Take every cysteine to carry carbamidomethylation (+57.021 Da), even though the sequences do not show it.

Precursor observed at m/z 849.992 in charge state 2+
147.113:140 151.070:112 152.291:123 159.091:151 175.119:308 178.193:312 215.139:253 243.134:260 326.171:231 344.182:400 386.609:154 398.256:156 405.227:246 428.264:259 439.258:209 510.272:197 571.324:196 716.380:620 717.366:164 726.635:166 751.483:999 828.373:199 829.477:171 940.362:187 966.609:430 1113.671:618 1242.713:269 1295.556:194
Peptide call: ELTIEFSKPLLPVGR (confident)
Modified residues: none
Cleavages seen: 8 of 14
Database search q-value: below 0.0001
Source protein: Eukaryotic translation initiation factor 4 gamma 3 (EIF4G3, O43432)
Position in protein: 1337-1351
Organism: Homo sapiens
Observed mass: 1697.969 Da
Stretches of unproven order: E1-L2, S7-K8, P9-L11, P12-G14
Labelled peaks: 175.119: y1; 215.139: a2; 243.134: b2; 326.171: b3-H2O; 344.182: b3; 428.264: y4; 439.258: b4-H2O; 751.483: y7; 966.609: y9; 1113.671: y10; 1242.713: y11

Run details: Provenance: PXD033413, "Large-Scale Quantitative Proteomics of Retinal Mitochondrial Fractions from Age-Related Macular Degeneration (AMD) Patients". Source organism: Homo sapiens. enzyme=trypsin. For these measurements the instrument was Orbitrap Fusion Lumos.